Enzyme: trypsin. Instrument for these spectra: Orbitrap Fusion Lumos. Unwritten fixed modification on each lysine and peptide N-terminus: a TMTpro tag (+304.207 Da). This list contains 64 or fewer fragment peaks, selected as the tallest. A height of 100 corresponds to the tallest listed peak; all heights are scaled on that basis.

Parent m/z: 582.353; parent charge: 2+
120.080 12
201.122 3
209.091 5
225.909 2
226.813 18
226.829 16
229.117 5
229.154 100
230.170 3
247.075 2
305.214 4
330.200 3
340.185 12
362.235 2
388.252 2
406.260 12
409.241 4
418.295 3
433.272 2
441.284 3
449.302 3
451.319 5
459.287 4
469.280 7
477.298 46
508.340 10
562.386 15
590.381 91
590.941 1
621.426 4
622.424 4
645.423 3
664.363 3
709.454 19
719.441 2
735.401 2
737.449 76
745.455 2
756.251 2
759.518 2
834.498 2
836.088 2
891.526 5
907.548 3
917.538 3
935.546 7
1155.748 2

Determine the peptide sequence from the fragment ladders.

Taking the precursor at m/z 582.353 with its charge of 2+, we get a neutral mass of 1162.691 Da.

Stepping through the b ions from the N-terminus, beginning from a proton (1.007):
b1 406.260: +405.253 = T with the terminal +304.21
b2 477.298: +71.038 = A
b3 590.381: +113.083 = L/I
b4 737.449: +147.068 = F
b5 834.498: +97.049 = P
b6 935.546: +101.048 = T
Delta (MH+ - H2O - last b): 210.14 = maybe L/I + P; order not shown

These singly charged ions give only part of the sequence: TALFPT[210.14 Da]. Read L as L or I.

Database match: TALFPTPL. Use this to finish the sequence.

Gap 210.14 -> PL (210.137)
The whole peptide comes to 1162.692 Da, against 1162.691 measured.

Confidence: 99%
Interpreted peaks:
| m/z | ion |
|---|---|
| 229.154 | y2 |
| 590.381 | b3 |
| 737.449 | b4 |
| 477.298 | b2 |
| 709.454 | a4 |
| 562.386 | a3 |
| 120.080 | imm. F |
| 406.260 | b1 |
| 935.546 | b6 |
| 409.241 | y4-H2O |
| 305.214 | intact tag |
| 459.287 | b2-H2O |
| 907.548 | a6 |
| 917.538 | b6-H2O |
| 449.302 | a2 |
| 330.200 | y3 |
| 834.498 | b5 |
| 719.441 | b4-H2O |